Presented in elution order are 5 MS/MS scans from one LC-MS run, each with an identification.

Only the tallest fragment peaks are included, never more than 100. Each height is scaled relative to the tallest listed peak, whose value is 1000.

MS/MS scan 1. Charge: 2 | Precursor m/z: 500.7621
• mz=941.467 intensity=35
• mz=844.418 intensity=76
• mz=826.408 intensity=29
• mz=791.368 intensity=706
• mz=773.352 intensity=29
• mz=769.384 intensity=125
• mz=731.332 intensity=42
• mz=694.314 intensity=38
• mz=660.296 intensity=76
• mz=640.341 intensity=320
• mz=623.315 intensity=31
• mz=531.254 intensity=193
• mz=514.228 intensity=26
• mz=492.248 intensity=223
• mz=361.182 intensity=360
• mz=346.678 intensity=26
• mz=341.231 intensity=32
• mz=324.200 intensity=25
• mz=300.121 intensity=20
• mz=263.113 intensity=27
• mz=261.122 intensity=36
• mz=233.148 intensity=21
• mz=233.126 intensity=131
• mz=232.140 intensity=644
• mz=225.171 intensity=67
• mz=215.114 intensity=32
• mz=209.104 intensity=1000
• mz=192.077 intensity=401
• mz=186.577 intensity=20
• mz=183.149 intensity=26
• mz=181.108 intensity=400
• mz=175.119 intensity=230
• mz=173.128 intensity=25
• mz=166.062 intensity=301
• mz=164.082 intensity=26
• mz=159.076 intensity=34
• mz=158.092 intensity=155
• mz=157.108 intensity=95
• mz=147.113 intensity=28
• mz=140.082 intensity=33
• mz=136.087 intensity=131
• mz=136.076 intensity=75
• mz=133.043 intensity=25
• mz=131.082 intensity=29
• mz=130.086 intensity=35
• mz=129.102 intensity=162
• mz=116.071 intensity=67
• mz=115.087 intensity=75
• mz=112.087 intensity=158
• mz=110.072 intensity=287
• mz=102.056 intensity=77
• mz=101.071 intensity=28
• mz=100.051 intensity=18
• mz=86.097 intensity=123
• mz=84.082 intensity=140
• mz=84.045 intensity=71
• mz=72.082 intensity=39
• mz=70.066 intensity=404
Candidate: RLAPSDEGR (prob. 0.99)
Formula: C40H69N15O15
Protein match: Oxidoreductase, short chain dehydrogenase/reductase family (MXAN_5838, Q1D048)
Residues: 201-209
Species: Myxococcus xanthus
Measured neutral mass: 999.510 Da
Ions assigned: immonium P = 70.07 | immonium E-H2O = 84.05 | immonium L/I = 86.10 | immonium E = 102.06 | immonium R-NH3 = 112.09 | y1-H2O = 157.11 | y1-NH3 = 158.09 | y1 = 175.12 | y2-NH3 = 215.11 | y2 = 232.14 | int. PSD = 300.12 | b3-NH3 = 324.20 | b3 = 341.23 | y3 = 361.18 | p-NH3++ = 492.25 | b6-NH3 = 623.32 | b6 = 640.34 | y6 = 660.30 | y7 = 731.33 | b7 = 769.38 | b8 = 826.41 | y8 = 844.42

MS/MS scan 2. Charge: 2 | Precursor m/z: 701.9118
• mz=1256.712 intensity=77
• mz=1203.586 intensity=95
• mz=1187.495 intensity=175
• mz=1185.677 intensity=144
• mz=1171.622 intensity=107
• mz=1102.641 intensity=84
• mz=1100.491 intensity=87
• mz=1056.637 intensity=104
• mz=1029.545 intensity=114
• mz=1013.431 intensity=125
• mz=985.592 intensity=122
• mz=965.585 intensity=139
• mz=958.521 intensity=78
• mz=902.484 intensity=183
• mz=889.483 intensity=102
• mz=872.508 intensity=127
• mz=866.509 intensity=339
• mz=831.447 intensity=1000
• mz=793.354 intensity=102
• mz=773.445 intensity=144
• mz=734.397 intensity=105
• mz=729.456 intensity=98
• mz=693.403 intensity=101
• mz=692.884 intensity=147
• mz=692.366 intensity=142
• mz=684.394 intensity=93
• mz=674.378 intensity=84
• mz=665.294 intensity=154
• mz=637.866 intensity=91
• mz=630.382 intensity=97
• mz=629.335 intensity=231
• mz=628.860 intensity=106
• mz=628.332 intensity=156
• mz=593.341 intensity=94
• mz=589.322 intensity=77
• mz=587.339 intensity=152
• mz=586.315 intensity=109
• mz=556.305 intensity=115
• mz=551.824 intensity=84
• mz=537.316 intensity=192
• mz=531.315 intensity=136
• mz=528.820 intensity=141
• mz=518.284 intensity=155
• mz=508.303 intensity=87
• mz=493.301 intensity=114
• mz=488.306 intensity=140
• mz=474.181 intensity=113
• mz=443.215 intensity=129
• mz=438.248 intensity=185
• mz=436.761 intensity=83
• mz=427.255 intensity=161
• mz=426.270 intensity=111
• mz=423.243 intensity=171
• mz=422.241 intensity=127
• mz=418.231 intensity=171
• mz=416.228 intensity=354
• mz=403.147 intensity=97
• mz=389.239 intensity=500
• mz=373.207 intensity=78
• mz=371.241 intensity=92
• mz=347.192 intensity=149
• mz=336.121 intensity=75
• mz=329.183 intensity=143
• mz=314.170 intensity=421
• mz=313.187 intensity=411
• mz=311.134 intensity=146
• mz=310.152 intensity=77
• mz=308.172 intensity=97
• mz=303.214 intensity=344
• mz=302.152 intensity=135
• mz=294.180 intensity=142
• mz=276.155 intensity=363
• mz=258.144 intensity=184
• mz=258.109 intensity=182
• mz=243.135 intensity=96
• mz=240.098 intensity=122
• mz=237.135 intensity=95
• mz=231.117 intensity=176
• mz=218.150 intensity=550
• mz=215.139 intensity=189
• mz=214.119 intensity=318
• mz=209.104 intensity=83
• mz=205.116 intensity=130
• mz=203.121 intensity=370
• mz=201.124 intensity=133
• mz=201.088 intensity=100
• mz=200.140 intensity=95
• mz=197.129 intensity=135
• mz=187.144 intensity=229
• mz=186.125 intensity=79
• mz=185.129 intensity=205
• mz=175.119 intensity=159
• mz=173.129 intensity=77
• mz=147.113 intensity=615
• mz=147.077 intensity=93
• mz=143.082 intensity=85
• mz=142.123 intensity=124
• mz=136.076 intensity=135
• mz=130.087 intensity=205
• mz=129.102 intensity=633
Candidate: KTAHVHVVLAEAK (prob. 0.99)
Formula: C63H107N19O17
Protein match: Large ribosomal subunit protein uL22 (rplV, Q1D770)
Residues: 101-113
Species: Myxococcus xanthus
Measured neutral mass: 1401.809 Da
Ions assigned: y1-H2O = 129.10 | y1-NH3 = 130.09 | y1 = 147.11 | y2-H2O = 200.14 | y2-NH3 = 201.12 | y2 = 218.15 | int. AHV = 308.17 | int. TAH = 310.15 | int. LAE = 314.17 | y3-H2O = 329.18 | y3 = 347.19 | y4 = 418.23 | b8++ = 436.76 | b4 = 438.25 | b9++ = 493.30 | b10++ = 528.82 | y5 = 531.32 | b5 = 537.32 | y10++ = 551.82 | y11++ = 587.34 | b11++ = 593.34 | b12++ = 628.86 | y6 = 630.38 | y12++ = 637.87 | b6 = 674.38 | p-NH3++ = 693.40 | y7 = 729.46 | b7 = 773.45 | y8 = 866.51 | b8 = 872.51 | y9 = 965.59 | b9 = 985.59 | b10 = 1056.64 | y10 = 1102.64 | b11 = 1185.68 | b12 = 1256.71
Probably co-isolated: LTSSGYQC(+57.02)ASAEK (2+), giving b2 = 215.14 | y2 = 276.16 | y6 = 665.29 | y7 = 793.35 | y9 = 1013.43 | y11 = 1187.50

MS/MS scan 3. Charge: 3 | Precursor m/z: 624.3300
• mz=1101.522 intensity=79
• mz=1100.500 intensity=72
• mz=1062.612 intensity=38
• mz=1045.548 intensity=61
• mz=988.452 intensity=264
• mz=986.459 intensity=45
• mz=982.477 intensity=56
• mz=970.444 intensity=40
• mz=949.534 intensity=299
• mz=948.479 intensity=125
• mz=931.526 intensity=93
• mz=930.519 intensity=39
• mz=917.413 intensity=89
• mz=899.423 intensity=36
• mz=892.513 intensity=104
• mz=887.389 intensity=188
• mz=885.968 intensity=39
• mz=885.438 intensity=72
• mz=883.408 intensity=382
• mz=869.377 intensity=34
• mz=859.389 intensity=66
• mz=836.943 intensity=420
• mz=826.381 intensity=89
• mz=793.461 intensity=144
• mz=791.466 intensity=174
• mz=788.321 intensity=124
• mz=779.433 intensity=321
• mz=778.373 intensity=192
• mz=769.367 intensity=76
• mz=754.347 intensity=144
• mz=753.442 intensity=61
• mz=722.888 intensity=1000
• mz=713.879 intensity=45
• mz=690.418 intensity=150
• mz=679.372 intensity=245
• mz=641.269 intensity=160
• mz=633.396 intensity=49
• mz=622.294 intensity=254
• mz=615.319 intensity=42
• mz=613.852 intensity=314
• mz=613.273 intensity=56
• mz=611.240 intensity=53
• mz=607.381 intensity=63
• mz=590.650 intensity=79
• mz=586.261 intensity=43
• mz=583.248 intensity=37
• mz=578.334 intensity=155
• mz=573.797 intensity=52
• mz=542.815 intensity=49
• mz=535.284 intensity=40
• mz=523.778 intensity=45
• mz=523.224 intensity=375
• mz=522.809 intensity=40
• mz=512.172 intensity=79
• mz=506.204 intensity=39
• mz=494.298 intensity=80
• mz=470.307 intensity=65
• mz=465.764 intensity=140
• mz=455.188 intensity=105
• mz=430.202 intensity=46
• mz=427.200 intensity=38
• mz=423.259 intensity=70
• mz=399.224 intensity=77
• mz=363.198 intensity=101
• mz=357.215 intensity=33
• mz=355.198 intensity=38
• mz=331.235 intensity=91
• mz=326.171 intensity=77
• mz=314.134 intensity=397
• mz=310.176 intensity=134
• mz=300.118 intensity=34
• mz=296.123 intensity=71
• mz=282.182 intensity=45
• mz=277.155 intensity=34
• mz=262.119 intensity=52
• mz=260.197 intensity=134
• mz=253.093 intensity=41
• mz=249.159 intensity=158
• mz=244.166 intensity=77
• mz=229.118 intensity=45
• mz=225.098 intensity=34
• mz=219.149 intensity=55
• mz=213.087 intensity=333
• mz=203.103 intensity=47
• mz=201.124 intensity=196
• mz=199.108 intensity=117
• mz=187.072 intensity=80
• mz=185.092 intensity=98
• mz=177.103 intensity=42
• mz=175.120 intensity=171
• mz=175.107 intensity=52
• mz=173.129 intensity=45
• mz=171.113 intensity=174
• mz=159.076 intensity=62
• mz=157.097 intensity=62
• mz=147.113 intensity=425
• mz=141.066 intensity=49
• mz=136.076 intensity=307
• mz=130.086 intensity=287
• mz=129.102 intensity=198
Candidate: TPDISMAASQVSGRPVVR (prob. 0.99)
Formula: C78H135N25O26S
Protein match: Cytidylate kinase (cmk, Q1D557)
Residues: 93-110
Species: Myxococcus xanthus
Measured neutral mass: 1869.968 Da
Ions assigned: a2 = 171.11 | y1 = 175.12 | b2 = 199.11 | b3-H2O = 296.12 | b3 = 314.13 | int. PDI = 326.17 | y4 = 470.31 | y10++ = 542.82 | y11++ = 578.33 | y17+++ = 590.65 | y12++ = 613.85 | y13++ = 679.37 | y14-H2O++ = 713.88 | y14++ = 722.89 | y7-NH3 = 753.44 | y15++ = 779.43 | y16++ = 836.94 | b11 = 1101.52
Probably co-isolated: ADLGTTGPIIYK (2+), giving y1 = 147.11 | b2 = 187.07 | y2 = 310.18 | y3 = 423.26 | y5 = 633.40 | y6 = 690.42 | y7 = 791.47 | y8 = 892.51 | y9 = 949.53 | y10 = 1062.61

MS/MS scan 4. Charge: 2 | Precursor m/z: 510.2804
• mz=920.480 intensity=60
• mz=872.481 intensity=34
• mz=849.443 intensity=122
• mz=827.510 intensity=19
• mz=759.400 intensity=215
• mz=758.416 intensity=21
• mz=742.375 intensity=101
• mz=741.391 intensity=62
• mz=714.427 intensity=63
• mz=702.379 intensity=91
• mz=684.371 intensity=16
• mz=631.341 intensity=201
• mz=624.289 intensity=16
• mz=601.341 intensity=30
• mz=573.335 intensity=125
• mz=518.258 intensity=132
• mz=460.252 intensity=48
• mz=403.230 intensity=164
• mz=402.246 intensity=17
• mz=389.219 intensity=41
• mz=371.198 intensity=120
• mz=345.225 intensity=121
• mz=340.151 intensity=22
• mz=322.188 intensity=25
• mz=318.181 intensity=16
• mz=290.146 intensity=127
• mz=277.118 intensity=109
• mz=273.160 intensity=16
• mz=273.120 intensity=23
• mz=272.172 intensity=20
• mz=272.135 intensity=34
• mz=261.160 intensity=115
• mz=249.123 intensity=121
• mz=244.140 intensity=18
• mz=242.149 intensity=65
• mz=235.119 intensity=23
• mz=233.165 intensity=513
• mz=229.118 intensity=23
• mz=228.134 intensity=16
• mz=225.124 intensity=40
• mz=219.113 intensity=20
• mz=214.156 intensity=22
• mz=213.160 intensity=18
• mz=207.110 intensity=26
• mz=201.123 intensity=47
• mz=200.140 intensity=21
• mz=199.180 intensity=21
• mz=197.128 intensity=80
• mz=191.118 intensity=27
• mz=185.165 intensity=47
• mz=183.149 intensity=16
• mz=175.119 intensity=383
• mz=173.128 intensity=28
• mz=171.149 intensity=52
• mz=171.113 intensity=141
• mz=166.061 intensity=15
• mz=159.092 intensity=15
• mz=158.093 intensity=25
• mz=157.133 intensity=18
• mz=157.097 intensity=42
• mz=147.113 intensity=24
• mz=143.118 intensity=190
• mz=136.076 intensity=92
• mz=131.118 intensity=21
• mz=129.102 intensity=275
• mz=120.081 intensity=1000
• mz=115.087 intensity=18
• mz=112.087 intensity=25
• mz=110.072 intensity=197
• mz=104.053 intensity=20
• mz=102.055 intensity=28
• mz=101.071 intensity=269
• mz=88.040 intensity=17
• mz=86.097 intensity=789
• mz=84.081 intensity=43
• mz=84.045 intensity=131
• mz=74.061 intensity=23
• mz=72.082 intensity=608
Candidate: VAFELDGLR (prob. 0.99)
Formula: C46H74N12O14
Protein match: Acetyltransferase, GNAT family (MXAN_1633, Q1DBT8)
Residues: 128-136
Species: Myxococcus xanthus
Measured neutral mass: 1018.546 Da
Ions assigned: immonium V = 72.08 | immonium E-H2O = 84.05 | immonium L/I = 86.10 | immonium D = 88.04 | immonium E = 102.06 | immonium R-NH3 = 112.09 | immonium F = 120.08 | a2 = 143.12 | y1-NH3 = 158.09 | b2 = 171.11 | y1 = 175.12 | int. AF-CO = 191.12 | int. LD-CO = 201.12 | int. AF = 219.11 | int. LD = 229.12 | int. FE-CO = 249.12 | int. FE = 277.12 | b3 = 318.18 | y3 = 345.23 | y4 = 460.25 | y5 = 573.34 | y6-H2O = 684.37 | y6 = 702.38 | y7 = 849.44 | y8 = 920.48

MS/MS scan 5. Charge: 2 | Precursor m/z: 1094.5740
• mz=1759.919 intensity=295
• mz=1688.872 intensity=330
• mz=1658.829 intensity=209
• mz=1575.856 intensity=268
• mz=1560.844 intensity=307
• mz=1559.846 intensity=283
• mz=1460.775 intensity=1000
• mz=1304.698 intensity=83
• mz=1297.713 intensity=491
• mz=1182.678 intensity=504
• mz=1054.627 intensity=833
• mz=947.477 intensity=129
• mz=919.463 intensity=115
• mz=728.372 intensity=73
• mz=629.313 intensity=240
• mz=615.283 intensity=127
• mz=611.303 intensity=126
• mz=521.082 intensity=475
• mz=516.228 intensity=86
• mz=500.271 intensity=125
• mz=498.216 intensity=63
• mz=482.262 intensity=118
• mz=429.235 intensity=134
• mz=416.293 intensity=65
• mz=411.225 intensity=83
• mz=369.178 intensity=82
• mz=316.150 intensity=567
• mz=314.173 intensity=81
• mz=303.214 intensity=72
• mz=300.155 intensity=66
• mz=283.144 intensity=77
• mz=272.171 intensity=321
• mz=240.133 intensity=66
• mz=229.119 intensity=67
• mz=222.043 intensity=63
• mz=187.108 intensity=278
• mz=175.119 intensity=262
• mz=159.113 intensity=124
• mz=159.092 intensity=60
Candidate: SVEIAEVYDQPEALEVIKR (prob. 0.99)
Formula: C97H158N24O33
Protein match: inorganic diphosphatase (ppa, Q1D0V7)
Residues: 179-197
Species: Myxococcus xanthus
Measured neutral mass: 2187.133 Da
Ions assigned: a2 = 159.11 | y1 = 175.12 | b2 = 187.11 | int. VE = 229.12 | int. AEV = 300.16 | y2 = 303.21 | int. EIA = 314.17 | b3 = 316.15 | b4-H2O = 411.23 | y3 = 416.29 | b4 = 429.24 | b5-H2O = 482.26 | b5 = 500.27 | b6-H2O = 611.30 | b6 = 629.31 | y9 = 1054.63 | y10 = 1182.68 | y11 = 1297.71 | y12 = 1460.78 | y13 = 1559.85 | y13 M+1 = 1560.84 | y14 = 1688.87 | y15 = 1759.92

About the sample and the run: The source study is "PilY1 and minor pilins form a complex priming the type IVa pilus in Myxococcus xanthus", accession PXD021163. The sample was taken from Myxococcus xanthus DK 1622. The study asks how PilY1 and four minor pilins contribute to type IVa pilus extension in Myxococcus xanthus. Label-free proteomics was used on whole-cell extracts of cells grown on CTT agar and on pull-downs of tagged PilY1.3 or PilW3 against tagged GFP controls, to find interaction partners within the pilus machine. Proteins were digested with trypsin. Recorded on Q Exactive.